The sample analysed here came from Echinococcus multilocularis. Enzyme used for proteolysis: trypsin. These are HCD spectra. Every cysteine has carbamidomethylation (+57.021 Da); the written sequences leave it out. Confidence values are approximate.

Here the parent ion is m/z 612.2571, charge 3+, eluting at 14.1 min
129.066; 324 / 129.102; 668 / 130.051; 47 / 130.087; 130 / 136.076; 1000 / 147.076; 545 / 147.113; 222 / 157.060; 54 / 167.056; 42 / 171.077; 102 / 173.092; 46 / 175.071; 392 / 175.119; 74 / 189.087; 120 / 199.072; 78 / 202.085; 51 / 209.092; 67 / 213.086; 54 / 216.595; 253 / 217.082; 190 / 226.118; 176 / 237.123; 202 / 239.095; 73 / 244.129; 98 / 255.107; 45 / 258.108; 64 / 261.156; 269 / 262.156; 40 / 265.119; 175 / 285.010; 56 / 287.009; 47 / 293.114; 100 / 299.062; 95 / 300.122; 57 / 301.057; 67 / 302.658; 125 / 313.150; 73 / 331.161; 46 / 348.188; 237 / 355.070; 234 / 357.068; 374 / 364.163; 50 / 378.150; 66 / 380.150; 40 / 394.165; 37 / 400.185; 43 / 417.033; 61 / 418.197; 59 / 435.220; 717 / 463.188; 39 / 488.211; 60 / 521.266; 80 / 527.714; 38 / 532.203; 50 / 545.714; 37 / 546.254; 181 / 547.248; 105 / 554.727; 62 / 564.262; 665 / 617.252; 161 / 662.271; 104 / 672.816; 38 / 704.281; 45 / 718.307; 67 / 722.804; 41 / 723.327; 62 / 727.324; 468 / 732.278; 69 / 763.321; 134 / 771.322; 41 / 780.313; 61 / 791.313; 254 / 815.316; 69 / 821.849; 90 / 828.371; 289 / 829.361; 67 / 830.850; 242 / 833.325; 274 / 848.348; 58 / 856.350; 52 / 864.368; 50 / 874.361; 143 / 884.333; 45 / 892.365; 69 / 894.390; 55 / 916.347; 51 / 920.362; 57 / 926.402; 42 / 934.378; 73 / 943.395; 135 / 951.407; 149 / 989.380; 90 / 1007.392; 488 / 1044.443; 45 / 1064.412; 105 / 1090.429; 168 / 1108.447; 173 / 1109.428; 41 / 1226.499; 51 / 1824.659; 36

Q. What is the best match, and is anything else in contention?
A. SSTDRDETDTYESSNK
Probability: 99%
Other candidates: none in contention

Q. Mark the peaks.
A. 129.102 = y1-H2O+, 130.087 = y1-NH3+, 136.076 = imm. Y, 147.076 = a2+, 147.113 = y1+, 157.060 = b2-H2O+, 171.077 = internal ST-H2O, 175.071 = b2+, 189.087 = internal ST, 199.072 = internal TD-H2O, 217.082 = internal TD, 244.129 = y2-NH3+, 258.108 = b3-H2O+, 261.156 = y2+, 265.119 = b5-H2O++, 293.114 = internal YE, 331.161 = y3-NH3+, 348.188 = y3+, 364.163 = y6++, 418.197 = y4-NH3+, 435.220 = y4+, 488.211 = internal TDRD, 545.714 = b10-H2O++, 546.254 = y5-H2O+, 547.248 = b5+, 554.727 = b10++, 564.262 = y5+, 662.271 = b6+, 722.804 = y12++, 727.324 = y6+, 763.321 = a7+, 771.322 = y13-H2O++, 780.313 = y13++, 791.313 = b7+, 821.849 = y14-H2O++, 828.371 = y7+, 830.850 = y14++, 864.368 = a8+, 874.361 = y15++, 892.365 = b8+, 943.395 = y8+, 989.380 = b9-H2O+, 1007.392 = b9+, 1044.443 = y9+, 1090.429 = b10-H2O+, 1108.447 = b10+